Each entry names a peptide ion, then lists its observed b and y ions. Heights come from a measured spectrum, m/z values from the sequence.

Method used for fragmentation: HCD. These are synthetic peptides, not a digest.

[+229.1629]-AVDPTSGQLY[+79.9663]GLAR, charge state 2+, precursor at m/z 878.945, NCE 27
```
[175.119,7] y1;
[246.156,2] y2;
[301.207,10] b1;
[400.276,12] b2;
[416.262,2] y4;
[515.303,100] b3;
[621.798,1] y11^2;
[659.291,2] y5;
[713.403,2] b5;
[772.375,1] y6;
[800.435,2] b6;
[857.457,3] b7;
[957.455,3] y8;
[985.515,2] b8;
[1044.487,2] y9;
[1242.588,51] y11;
[1341.629,1] b10;
[1357.615,4] y12;
[1456.683,3] y13;
[1582.772,2] b13
```

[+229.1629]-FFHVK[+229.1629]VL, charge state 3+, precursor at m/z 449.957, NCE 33
```
[132.102,9] y1;
[231.170,8] y2;
[331.187,100] b3^2;
[377.239,18] b1;
[380.721,22] b4^2;
[412.781,4] y5^2;
[524.307,99] b2;
[559.350,13] b5^2;
[588.428,59] y3;
[661.366,49] b3;
[687.497,22] y4;
[760.434,1] b4
```

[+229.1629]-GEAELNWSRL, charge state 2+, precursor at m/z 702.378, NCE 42
```
[132.102,2] y1;
[287.192,19] b1;
[288.203,8] y2;
[375.235,10] y3;
[416.234,41] b2;
[487.271,32] b3;
[561.314,8] y4;
[616.314,100] b4;
[636.830,9] b9^2;
[675.357,18] y5;
[729.398,40] b5;
[788.441,13] y6;
[843.441,56] b6;
[917.484,3] y7;
[988.521,12] y8;
[1029.520,3] b7;
[1117.564,8] y9
```

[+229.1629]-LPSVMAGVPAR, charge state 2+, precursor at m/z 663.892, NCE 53
```
[175.119,100] y1;
[246.156,5] y2;
[343.209,42] y3;
[343.254,69] b1;
[440.307,5] b2;
[442.277,7] y4;
[499.299,7] y5;
[527.339,24] b3;
[570.336,8] y6;
[626.407,30] b4;
[701.376,5] y7;
[757.448,10] b5;
[828.485,4] b6;
[885.507,4] b7;
[887.477,4] y9;
[984.530,9] y10
```